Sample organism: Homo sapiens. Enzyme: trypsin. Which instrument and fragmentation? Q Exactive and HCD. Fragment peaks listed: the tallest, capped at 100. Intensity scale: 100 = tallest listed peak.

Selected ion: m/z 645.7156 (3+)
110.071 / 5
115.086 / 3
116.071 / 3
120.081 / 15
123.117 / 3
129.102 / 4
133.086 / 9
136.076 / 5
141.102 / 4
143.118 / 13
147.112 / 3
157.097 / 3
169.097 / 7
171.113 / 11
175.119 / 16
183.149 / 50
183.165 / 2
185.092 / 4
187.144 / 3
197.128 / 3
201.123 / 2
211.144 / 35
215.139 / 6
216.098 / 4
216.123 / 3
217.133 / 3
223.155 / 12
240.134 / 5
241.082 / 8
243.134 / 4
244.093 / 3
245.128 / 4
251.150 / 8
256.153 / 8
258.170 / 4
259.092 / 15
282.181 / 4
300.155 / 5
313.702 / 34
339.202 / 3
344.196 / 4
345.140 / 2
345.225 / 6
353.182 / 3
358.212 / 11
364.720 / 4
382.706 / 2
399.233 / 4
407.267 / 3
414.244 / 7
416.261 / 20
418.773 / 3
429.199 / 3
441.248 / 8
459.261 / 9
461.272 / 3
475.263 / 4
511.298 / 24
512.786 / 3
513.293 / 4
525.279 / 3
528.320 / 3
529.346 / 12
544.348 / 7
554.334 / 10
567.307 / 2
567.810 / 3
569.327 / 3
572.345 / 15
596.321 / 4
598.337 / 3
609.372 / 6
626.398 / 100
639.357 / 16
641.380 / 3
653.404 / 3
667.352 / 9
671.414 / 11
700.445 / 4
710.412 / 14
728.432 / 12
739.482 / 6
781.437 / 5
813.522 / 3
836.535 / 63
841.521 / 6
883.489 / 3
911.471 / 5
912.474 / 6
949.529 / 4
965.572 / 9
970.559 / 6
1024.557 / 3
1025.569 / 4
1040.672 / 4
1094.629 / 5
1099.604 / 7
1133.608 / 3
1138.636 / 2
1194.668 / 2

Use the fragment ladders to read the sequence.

Precursor: m/z 645.7156; charge: 3+; neutral mass: 1934.125 Da.

Reading the y ions from the C-terminus, with water plus a proton (19.018) as the start:
y1 175.119: +156.101 = R
y3 345.225: +170.106 = a gap that fits A + V, or G + L/I (order open)
y4 416.261: +71.036 = A
y5 529.346: +113.085 = L/I
y6 626.398: +97.052 = P
y7 739.482: +113.084 = L/I
y8 836.535: +97.053 = P
y9 965.572: +129.037 = E
y10 1094.629: +129.057 = E
Mass difference, last y ion to MH+: 840.50 = a gap (residues unknown)

Starting from a proton (1.007), the b series reads from the N-terminus:
b2 211.144: +210.137 = a gap that fits L/I + P (order open)
b3 358.212: +147.068 = F
b4 459.261: +101.049 = T
b5 572.345: +113.084 = L/I
b6 671.414: +99.069 = V
b7 728.432: +57.018 = G
b8 841.521: +113.089 = L/I
b9 970.559: +129.038 = E
b10 1099.604: +129.045 = E

Result: [210.137]FTLVGLEEPLPLA[170.106]R, incomplete where a mass is shown. L = Leu or Ile.

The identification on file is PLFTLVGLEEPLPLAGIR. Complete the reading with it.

Gap 210.137 -> PL (210.137)
Gap 170.106 -> GI (170.106)
Its calculated mass is 1934.124 Da, and the precursor gives 1934.125.

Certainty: high, 99%
Ion assignments: 626.398 = y6; 836.535 = y8; 183.149 = a2; 211.144 = b2; 313.702 = y6++; 416.261 = y4; 175.119 = y1; 259.092 = int EE; 572.345 = b5; 120.081 = Imm-F; 143.118 = int GL-CO; 529.346 = y5; 728.432 = b7; 358.212 = b3; 671.414 = b6; 171.113 = int GL; 554.334 = b5-H2O; 459.261 = b4; 965.572 = y9; 241.082 = int EE-H2O; 441.248 = b4-H2O; 1099.604 = b10; 544.348 = a5; 345.225 = y3; 215.139 = int TL; 739.482 = y7; 609.372 = y6-NH3; 841.521 = b8; 970.559 = b9; 300.155 = int GLE; 1094.629 = y10; 243.134 = int LE; 399.233 = y4-NH3; 282.181 = int PLA; 129.102 = int VG-CO; 197.128 = int TL-H2O; 429.199 = int GLEE; 418.773 = y8++; 653.404 = b6-H2O; 813.522 = a8; 339.202 = int PLAG; 187.144 = int TL-CO; 461.272 = int FTLV; 157.097 = int VG